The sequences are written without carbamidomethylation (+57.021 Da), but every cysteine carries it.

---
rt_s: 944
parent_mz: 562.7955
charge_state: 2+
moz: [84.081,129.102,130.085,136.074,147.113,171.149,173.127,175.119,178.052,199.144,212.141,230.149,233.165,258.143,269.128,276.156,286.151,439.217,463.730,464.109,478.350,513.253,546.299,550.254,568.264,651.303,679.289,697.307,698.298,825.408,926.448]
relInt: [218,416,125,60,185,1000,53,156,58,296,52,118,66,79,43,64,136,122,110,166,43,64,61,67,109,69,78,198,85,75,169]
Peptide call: VVTKEEYEK (high, 99%)
Mods: none; Error: +0.3 ppm; Share of listed intensity explained: 79%; Backbone bonds with an ion: 8 of 8; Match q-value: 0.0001; Protein: Oligopeptide-binding protein AmiA (amiA, P18791); Residues: 626-634; Protein's organism: Streptococcus pneumoniae; Measured neutral mass: 1123.576 Da; Stretches of unproven order: none
Peak annotations: 147.113 y1+ +K; 276.156 y2+ +E; 439.217 y3+ +Y; 568.264 y4+ +E; 697.307 y5+ +E; 825.408 y6+ +K; 926.448 y7+ +T; 463.730 y7++; 513.253 y8++ +V; 199.144 b2+ +VV; 129.102 y1-H2O+; 130.085 y1-NH3+; 258.143 y2-H2O+; 550.254 y4-H2O+; 679.289 y5-H2O+; 171.149 a2+; 212.141 TK-H2O internal; 230.149 TK internal; 84.081 imm K-NH3; 136.074 imm Y

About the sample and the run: The sample analysed here came from Streptococcus pneumoniae TIGR4. Conditions of this sample: strain: TIGR4; material: purified 70S ribosome; extract: in-gel trypsin digest, three gel slices. The digest was prepared with trypsin. What were the spectra measured on? Q Exactive HF.